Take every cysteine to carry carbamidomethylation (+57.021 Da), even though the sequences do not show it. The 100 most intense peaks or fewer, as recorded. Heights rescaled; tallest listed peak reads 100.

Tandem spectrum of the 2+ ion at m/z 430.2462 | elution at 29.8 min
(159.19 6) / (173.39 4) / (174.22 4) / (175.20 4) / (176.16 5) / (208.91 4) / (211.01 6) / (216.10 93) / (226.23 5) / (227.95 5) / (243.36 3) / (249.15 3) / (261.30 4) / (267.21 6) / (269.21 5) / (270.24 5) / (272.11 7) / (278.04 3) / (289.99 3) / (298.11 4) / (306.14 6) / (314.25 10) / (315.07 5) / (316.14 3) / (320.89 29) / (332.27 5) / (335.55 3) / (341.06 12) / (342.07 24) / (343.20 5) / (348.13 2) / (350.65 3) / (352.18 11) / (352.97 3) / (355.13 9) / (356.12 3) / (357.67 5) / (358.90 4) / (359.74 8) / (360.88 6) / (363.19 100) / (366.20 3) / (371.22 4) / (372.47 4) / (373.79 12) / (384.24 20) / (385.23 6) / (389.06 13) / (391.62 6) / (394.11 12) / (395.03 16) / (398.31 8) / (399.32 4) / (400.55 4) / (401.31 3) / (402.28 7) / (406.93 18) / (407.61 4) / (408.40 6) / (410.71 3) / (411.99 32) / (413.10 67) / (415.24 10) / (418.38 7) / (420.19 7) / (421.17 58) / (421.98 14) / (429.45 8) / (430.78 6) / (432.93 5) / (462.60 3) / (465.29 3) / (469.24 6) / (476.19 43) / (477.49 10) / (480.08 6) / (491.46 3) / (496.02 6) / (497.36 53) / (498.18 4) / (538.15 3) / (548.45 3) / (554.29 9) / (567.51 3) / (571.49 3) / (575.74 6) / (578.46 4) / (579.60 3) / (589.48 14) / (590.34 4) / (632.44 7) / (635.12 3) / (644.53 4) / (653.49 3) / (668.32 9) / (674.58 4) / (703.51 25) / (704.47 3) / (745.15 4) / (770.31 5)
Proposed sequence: GVNLLGMR
Confidence: firm
Other contenders: none close
PTMs: none; Molecular formula: C36H66N12O10S; Calculated mass: 858.4746 Da; Precursor error: +3.8 ppm; Matched intensity: 35%; Bonds covered: 6 of 7; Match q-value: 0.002; Protein: Nucleolar protein 56 (Tb08.10J17.600, Q580Z5); Position in protein: 186-193; Taxon: Trypanosoma brucei; Neutral mass: 858.478 Da
Peak annotations:
175.20	y1
306.14	y2
352.18	y6(2+)
363.19	y3
366.20	b4-H2O
384.24	b4
385.23	b4 isotope
421.17	parent-H2O(2+)
476.19	y4
497.36	b5
498.18	b5 isotope
554.29	b6
589.48	y5
590.34	y5 isotope
668.32	b7-NH3
703.51	y6
704.47	y6 isotope

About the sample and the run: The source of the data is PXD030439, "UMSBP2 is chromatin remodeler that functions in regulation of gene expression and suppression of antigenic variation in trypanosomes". This sample is of Trypanosoma brucei origin. Proteins were proteolysed with trypsin. Fragmentation by CID; spectra measured on LTQ Orbitrap. Low-resolution MS/MS; allow 0.5 m/z on fragment masses.